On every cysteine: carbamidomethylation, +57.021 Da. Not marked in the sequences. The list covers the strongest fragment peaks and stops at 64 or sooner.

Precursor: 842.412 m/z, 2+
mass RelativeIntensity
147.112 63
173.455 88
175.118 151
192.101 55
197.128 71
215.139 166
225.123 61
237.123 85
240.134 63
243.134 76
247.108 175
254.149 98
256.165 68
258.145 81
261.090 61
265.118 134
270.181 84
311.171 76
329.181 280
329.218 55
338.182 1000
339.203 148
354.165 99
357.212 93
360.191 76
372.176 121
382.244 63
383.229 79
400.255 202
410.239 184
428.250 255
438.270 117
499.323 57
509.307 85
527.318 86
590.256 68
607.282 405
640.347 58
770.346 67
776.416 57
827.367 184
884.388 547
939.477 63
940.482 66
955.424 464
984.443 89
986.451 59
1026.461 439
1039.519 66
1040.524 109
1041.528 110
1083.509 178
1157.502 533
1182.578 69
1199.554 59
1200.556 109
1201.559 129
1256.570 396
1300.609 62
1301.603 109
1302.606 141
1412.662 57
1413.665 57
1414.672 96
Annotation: y1 at 175.12 | y2 at 338.18 | y5 at 607.28 | y6 at 770.35 | y7 at 827.37 | y8 at 884.39 | y9 at 955.42 | y10 at 1026.46 | y11 at 1157.50 | y12 at 1256.57 | y14 at 1412.66 | b4 at 329.18 | b5 at 428.25 | b6 at 527.32 | y5-17 at 590.26 | b3-18 at 254.15 | b4-18 at 311.17 | b5-18 at 410.24 | b6-18 at 509.31 | b7-18 at 640.35 | a5 at 400.26 | a6 at 499.32 | int SLG-18 at 240.13 | int GVV at 256.17 | int SLG at 258.15 | int LGV at 270.18 | int SLGV at 357.21 | y14 13C at 1413.67 | y14 13C2 at 1414.67
Top candidate: ASLGVVMAAGGYPGDYR (prob. 99%)
PTMs: none
Chemical formula: C74H114N20O23S
Intensity explained: 66%
Measured neutral mass: 1682.809 Da

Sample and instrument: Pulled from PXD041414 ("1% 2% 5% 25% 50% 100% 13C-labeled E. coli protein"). The sample originates from Escherichia coli. Enzymatic digestion was performed using trypsin. The measurements used Orbitrap Fusion as the mass spectrometer and HCD for fragmentation.